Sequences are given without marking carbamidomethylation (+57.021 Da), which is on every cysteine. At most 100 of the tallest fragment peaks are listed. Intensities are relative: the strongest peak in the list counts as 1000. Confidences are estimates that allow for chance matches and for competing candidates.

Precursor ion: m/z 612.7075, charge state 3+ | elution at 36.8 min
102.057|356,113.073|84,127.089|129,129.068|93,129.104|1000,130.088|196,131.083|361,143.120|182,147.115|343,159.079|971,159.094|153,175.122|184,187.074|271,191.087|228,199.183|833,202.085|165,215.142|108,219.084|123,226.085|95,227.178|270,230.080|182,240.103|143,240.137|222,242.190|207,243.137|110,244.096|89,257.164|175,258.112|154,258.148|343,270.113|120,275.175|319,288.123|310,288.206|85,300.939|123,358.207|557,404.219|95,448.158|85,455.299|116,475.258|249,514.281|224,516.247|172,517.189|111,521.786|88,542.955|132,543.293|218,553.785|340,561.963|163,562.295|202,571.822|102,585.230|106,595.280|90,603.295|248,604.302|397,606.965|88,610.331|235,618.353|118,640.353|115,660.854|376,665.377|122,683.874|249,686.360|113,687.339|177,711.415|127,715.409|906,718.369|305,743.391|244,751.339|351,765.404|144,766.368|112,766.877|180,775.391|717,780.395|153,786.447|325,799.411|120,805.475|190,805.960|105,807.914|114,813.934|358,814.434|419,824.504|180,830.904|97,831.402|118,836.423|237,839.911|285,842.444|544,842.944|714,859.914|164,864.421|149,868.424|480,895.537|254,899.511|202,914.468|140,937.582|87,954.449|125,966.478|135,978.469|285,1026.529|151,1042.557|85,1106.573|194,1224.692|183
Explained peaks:
  147.115 y1 +K
  618.353 y6
  715.409 y7 +P
  358.207 y7²⁺
  786.447 y8 +A
  1224.692 y12
  805.475 y15²⁺ +EKK
  227.178 b2 +II
  937.582 b8
  129.104 y1-H2O
  130.088 y1-NH3
  258.148 y2-H2O
  199.183 a2
  102.057 imm E
Proposed peptide: IIEKKPEVLAPAGTLEK, probability 90%
PTMs: none; Elemental formula: C84H146N20O25; Calculated mass: 1835.0768 Da; Matched intensity: 24%; Cleavages seen: 7 of 16; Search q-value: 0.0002; Observed mass: 1835.101 Da; Order not fixed by the main ion series: E3-K5, P6-V8, A12-E16
Probable co-eluting peptide: TGENDTIKNLM[Oxidation]EAEQK, charge 3, m/z 612.97; its peaks: b2 159.079, y2 275.175, b3 288.123, y3 404.219, y4 475.258, y5 604.302, y6 751.339, y7 864.421, y8 978.469

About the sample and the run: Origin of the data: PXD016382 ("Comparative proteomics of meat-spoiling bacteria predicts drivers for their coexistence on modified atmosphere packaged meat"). Conditions of this sample: material: bacterial cells; medium: meat simulation medium; time: exponential growth phase. Peptides were produced with trypsin as the protease. Precursors were fragmented using HCD; instrument: Q Exactive HF-X.